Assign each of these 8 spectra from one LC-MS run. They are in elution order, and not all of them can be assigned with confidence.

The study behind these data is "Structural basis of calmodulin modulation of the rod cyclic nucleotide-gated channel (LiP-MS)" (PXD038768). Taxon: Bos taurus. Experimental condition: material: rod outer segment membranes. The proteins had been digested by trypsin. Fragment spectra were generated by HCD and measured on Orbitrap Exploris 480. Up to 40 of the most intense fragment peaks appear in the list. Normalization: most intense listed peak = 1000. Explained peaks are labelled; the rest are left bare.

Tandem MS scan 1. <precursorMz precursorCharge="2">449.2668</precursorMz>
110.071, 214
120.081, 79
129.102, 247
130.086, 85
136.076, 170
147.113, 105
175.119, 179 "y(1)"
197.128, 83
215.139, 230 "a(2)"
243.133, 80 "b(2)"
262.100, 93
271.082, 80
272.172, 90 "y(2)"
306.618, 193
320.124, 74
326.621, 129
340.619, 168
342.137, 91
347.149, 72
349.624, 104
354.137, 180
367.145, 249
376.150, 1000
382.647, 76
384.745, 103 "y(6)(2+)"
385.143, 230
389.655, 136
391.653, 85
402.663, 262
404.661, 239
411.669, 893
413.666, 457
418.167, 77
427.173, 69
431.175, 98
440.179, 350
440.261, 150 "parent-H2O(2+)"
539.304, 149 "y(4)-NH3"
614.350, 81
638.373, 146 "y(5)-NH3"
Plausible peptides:
- ELVQRPR (confidence 60%)

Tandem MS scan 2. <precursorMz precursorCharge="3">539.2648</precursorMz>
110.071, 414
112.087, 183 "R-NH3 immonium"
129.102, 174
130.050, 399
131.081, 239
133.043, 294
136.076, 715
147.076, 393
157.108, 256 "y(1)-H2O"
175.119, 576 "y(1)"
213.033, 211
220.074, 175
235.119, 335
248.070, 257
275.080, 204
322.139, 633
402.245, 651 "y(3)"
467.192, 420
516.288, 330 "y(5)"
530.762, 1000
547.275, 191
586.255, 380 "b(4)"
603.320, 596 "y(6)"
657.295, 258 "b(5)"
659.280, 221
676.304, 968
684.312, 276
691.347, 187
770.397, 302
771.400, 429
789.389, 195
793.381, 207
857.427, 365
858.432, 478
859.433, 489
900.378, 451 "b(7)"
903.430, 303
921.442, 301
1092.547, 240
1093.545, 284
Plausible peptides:
- (cam)-RNEEAQDLSGGVQR (confidence 40%)
- RNEE(cam)AQDLSGGVQR (confidence 20%)
- RNE(cam)EAQDLSGGVQR (confidence 15%)

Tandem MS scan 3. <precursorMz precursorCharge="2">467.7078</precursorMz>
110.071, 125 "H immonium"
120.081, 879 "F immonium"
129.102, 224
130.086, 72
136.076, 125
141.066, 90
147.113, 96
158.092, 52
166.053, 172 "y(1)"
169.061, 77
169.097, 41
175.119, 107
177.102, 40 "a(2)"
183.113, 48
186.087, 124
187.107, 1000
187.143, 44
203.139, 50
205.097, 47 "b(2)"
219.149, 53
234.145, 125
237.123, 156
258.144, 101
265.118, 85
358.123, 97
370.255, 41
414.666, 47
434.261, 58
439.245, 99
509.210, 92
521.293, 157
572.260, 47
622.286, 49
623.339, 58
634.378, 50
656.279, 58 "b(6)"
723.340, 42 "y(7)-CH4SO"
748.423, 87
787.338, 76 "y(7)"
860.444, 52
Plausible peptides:
- FGENHAIM(ox) (confidence 65%)

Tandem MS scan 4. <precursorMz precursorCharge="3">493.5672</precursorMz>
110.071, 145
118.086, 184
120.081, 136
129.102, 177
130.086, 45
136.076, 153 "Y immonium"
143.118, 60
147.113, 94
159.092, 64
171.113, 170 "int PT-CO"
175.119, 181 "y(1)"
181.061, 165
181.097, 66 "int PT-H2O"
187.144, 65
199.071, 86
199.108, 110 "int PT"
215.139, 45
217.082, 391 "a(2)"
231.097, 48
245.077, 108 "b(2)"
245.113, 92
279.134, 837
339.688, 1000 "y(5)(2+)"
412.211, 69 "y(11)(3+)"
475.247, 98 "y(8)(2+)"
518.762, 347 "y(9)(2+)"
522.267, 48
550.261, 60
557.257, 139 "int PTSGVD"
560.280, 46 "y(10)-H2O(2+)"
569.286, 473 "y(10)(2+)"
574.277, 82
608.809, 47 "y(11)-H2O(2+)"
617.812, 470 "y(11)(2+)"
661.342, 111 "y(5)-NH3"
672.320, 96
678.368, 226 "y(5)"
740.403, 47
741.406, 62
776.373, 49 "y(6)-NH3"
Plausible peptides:
- DEPTSGVDPYSRR (confidence 99%)
Explained intensity: 62%

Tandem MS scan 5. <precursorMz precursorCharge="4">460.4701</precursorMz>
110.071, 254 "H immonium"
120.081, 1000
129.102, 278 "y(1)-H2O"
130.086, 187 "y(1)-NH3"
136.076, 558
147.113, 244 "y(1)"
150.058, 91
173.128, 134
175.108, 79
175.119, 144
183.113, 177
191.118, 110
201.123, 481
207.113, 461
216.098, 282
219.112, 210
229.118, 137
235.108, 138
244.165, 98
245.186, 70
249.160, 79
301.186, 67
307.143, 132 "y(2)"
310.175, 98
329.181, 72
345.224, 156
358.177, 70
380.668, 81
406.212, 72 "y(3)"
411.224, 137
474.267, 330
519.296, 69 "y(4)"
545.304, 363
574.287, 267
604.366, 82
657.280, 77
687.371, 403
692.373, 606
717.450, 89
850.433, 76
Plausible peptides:
- KSEHATEGETVILVC(cam)K with a calcium ion in place of two protons (+37.947 Da) (unlocalised) (confidence 40%)

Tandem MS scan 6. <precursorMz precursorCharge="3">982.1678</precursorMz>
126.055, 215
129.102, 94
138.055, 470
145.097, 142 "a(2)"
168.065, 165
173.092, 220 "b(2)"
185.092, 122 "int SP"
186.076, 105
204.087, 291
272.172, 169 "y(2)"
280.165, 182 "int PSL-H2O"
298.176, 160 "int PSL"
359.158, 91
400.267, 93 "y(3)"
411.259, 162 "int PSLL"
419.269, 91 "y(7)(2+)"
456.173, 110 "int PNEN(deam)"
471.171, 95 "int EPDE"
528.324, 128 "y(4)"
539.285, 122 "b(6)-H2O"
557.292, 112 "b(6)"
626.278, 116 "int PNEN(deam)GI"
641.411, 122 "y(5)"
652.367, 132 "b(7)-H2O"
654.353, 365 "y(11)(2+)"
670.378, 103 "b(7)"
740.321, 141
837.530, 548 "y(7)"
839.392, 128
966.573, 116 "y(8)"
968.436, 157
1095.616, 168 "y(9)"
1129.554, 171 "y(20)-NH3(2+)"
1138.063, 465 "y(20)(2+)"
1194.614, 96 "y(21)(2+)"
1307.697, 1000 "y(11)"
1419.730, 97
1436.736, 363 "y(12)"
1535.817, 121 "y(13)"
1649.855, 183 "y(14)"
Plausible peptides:
- TASPSLLPNEN(deam)GINVEPDEEPVIQKPR (confidence 75%)
- TASPSLLPN(deam)ENGINVEPDEEPVIQKPR (confidence 15%)

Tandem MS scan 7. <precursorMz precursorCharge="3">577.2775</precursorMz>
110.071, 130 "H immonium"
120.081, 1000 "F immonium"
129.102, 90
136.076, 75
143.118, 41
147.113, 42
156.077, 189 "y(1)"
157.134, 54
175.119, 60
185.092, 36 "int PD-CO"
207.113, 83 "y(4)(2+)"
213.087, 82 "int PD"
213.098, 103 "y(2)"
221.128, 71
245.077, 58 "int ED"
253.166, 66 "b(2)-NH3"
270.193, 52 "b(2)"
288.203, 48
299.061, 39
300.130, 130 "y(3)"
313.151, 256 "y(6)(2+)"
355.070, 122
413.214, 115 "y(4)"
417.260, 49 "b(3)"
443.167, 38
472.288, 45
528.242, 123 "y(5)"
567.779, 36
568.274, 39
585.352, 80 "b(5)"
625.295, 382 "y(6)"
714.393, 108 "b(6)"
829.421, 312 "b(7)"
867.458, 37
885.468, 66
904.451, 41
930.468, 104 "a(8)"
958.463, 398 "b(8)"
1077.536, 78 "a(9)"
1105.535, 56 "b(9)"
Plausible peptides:
- LRFPAEDEFPDLSGH (confidence 99%)
Explained intensity: 81%

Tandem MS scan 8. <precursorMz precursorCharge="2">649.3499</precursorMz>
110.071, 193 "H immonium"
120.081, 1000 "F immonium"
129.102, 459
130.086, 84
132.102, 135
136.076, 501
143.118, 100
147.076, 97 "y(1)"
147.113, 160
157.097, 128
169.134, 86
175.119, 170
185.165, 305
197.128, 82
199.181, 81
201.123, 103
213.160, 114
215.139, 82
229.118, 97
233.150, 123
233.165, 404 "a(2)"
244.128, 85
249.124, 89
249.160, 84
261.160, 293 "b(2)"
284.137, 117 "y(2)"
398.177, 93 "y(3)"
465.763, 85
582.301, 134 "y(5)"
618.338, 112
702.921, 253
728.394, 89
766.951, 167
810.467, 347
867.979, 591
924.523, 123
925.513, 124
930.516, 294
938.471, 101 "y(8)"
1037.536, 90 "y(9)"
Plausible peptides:
- FLVENILANHQ (confidence 85%)
Explained intensity: 32%